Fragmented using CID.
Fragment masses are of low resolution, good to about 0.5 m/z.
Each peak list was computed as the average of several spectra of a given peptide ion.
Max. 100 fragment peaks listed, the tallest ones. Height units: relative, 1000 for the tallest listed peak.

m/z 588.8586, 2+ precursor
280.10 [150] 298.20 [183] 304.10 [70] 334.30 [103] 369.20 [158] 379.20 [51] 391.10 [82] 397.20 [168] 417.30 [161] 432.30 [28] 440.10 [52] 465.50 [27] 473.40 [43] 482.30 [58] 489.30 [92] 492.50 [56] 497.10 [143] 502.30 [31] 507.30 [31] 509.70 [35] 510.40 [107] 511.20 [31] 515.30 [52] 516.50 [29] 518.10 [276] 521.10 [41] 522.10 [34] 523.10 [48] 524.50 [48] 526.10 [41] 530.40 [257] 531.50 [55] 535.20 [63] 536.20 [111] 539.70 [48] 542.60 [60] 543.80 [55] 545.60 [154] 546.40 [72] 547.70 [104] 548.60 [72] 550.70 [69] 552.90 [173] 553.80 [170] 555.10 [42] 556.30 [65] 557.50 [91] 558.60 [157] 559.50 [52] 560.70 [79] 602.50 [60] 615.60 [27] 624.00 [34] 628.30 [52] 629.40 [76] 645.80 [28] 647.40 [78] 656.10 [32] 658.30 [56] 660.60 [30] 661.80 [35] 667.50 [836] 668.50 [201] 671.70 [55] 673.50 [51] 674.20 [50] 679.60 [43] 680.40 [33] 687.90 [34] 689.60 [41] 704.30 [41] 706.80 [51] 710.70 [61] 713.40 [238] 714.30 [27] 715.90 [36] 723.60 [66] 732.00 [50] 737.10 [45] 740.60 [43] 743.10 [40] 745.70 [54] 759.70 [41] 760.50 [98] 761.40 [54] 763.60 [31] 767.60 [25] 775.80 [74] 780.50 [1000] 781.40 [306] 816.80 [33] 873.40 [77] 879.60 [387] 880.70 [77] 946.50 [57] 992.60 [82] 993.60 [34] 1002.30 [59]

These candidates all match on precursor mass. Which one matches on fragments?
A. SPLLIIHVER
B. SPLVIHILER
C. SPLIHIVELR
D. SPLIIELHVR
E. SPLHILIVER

B fits best.

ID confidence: very strong, 99%
Peak annotations:
417.30 → y3
530.40 → y4
667.50 → y5
334.30 → y5++
780.50 → y6
879.60 → y7
992.60 → y8
497.10 → y8++
545.60 → y9++
298.20 → b3
397.20 → b4
510.40 → b5
647.40 → b6
760.50 → b7
379.20 → b4-H2O
629.40 → b6-H2O
369.20 → a4
511.20 → b5 iso1
531.50 → y4 iso1
668.50 → y5 iso1
761.40 → b7 iso1
781.40 → y6 iso1
880.70 → y7 iso1
993.60 → y8 iso1